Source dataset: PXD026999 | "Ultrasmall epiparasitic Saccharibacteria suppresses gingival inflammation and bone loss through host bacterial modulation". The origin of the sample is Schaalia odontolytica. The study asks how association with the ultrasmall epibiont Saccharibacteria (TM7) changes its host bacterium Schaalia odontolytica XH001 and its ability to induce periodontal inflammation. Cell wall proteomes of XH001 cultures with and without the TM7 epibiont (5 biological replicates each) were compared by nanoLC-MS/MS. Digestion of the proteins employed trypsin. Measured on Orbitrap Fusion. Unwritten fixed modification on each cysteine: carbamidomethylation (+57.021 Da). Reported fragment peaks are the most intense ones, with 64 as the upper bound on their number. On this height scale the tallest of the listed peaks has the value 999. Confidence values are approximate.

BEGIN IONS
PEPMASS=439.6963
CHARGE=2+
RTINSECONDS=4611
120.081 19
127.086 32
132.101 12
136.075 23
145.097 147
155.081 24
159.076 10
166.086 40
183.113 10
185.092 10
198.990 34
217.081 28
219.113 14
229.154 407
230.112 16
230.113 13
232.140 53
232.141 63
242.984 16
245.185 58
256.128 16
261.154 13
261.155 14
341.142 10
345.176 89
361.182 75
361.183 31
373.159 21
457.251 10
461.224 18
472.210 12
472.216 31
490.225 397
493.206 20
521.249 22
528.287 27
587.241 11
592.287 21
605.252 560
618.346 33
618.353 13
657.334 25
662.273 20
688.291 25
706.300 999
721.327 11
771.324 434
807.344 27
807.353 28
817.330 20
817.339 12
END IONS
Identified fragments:
  232.14 y2
  361.18 y3
  490.23 y4
  605.25 y5
  706.30 y6
  807.34 y7
  472.22 y4-H2O
  587.24 y5-H2O
  688.29 y6-H2O
  155.08 b2-H2O
  256.13 b3-H2O
  145.10 a2
  217.08 int. TD
Potential peptides:
#1 ATTDEEGR: high, 99%
Formula: C33H55N11O17
Precursor mass error: +0.3 ppm
Bond coverage: 6 of 7
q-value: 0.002
Source protein: Large ribosomal subunit protein uL5 (rplE, A0A2X0U0Z4)
Specificity: one end was not made by the enzyme
Stretches of unproven order: G7-R8